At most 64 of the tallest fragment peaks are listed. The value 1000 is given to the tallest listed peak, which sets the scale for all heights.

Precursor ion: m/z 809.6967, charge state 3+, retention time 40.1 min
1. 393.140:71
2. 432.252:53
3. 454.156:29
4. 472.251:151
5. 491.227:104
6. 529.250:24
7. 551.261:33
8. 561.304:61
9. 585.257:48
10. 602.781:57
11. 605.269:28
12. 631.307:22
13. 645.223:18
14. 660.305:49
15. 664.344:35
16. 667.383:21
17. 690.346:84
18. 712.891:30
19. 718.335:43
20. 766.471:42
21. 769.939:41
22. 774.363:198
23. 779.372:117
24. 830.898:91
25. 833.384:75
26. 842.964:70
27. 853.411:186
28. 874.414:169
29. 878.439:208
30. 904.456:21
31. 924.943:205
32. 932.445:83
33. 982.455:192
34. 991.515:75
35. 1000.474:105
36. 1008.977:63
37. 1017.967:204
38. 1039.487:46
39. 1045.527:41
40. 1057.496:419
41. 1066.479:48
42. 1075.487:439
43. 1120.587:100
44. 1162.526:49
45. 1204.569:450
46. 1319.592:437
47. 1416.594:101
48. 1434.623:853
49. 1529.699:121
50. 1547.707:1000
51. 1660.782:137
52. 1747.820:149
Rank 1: NYDADTSILDDFGFYEEREK
Chance of being right: 0.99
Intensity explained: 80%; Cleavages seen: 16 of 19; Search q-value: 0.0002; Order not shown by the fragments: N1-Y2, R18-K20
Ions assigned: 393.140 [b3], 432.252 [y3], 529.250 [y8^2], 561.304 [y4], 602.781 [y9^2], 660.305 [y10^2], 690.346 [y5], 774.363 [y12^2], 830.898 [y13^2], 853.411 [y6], 874.414 [y14^2], 924.943 [y15^2], 982.455 [y16^2], 1000.474 [y7], 1008.977 [y17-H2O^2], 1017.967 [y17^2], 1039.487 [y8-H2O], 1057.496 [y8], 1066.479 [y18-H2O^2], 1075.487 [y18^2], 1204.569 [y9], 1319.592 [y10], 1416.594 [y11-H2O], 1434.623 [y11], 1529.699 [y12-H2O], 1547.707 [y12], 1660.782 [y13], 1747.820 [y14]

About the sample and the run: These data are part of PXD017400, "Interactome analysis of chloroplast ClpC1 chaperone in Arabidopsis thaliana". Organism: Arabidopsis thaliana. Protein digestion was performed with trypsin. Analysis was carried out on Q Exactive.